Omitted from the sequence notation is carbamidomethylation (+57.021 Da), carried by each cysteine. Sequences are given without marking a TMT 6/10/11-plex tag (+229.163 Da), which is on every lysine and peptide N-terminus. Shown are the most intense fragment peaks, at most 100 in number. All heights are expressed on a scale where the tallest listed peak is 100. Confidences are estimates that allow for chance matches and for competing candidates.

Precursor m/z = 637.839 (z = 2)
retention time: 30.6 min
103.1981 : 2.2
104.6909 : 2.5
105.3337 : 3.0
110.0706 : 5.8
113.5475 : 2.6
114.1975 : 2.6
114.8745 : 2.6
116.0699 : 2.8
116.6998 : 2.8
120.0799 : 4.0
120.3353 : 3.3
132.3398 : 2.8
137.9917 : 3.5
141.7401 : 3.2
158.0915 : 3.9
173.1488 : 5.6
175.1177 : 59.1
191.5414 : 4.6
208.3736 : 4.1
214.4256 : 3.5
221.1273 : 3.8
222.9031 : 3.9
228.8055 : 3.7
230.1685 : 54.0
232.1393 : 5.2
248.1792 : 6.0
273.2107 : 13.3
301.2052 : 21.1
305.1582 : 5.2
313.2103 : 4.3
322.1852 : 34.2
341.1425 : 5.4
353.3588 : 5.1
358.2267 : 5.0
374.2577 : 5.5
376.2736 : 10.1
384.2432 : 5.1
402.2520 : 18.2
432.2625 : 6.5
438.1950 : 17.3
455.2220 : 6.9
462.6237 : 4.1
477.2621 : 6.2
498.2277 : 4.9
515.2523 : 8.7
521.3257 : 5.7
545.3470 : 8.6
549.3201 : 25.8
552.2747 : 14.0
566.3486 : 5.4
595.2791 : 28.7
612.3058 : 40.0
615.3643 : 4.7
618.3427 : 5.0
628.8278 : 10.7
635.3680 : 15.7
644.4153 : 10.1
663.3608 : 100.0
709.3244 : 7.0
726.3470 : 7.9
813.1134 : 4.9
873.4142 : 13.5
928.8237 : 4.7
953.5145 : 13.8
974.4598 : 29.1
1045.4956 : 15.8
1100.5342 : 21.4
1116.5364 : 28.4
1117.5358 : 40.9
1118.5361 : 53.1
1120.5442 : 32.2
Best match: ATFNPPQDR
Estimated confidence: near certain
PTMs: only the fixed ones | Cleavages seen: 6 of 8 | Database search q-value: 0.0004 | Taxon: Felis catus
Interpreted peaks:
immonium F	120.0799
y1-NH3	158.0915
y1	175.1177
whole tag	230.1685
a1	273.2107
b1	301.2052
internal PQD	341.1425
a2	374.2577
b2-H2O	384.2432
b2	402.2520
internal PPQD	438.1950
y4-NH3	498.2277
y4	515.2523
a3	521.3257
b3	549.3201
y5-NH3	595.2791
y5	612.3058
parent-H2O^2+	628.8278
a4	635.3680
b4	663.3608
y6-NH3	709.3244
y6	726.3470
y7	873.4142
y8	974.4598

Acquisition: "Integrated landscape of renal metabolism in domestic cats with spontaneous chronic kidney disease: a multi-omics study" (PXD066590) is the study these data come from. The sample was prepared from Felis catus. Sample conditions: material: kidney cortex. The protease here was trypsin. Which instrument? Orbitrap Fusion Lumos.